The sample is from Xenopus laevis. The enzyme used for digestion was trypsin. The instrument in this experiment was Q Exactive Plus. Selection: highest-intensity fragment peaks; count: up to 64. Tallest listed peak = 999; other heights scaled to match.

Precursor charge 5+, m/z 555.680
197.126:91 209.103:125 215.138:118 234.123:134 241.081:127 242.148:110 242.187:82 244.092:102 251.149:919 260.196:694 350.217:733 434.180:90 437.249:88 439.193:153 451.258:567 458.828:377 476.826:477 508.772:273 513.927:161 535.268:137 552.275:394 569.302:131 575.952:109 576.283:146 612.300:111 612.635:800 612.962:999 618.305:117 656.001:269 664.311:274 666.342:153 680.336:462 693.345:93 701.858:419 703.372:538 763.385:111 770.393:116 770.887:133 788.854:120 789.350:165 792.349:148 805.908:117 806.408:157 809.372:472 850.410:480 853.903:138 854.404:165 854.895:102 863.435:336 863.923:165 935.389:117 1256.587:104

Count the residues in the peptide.
A total of 24 residues.

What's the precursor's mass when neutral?
M = (m/z − 1.00728) × 5 = 2773.364 Da.

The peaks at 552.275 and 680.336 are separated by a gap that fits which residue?
The interval measures 128.061 and matches glutamine (Q), residue mass 128.059.

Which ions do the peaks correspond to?
internal AH = 209.10; internal IQ = 242.15; y2-H2O = 242.19; internal DQ = 244.09; b2 = 251.15; y2 = 260.20; b3 = 350.22; b4 = 437.25; internal HVSD = 439.19; y7^2+ = 451.26; y8^2+ = 508.77; y13^3+ = 513.93; b5 = 552.28; b11^2+ = 618.31; y17^3+ = 656.00; y11^2+ = 666.34; b6 = 680.34; y12-NH3^2+ = 693.35; y12^2+ = 701.86; y13^2+ = 770.39; b7-NH3 = 792.35; y14^2+ = 805.91; y14^2+ 13C = 806.41; b7 = 809.37

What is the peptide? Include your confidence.
IHVSDQEIQNAHASLDDNRLEELK (99%)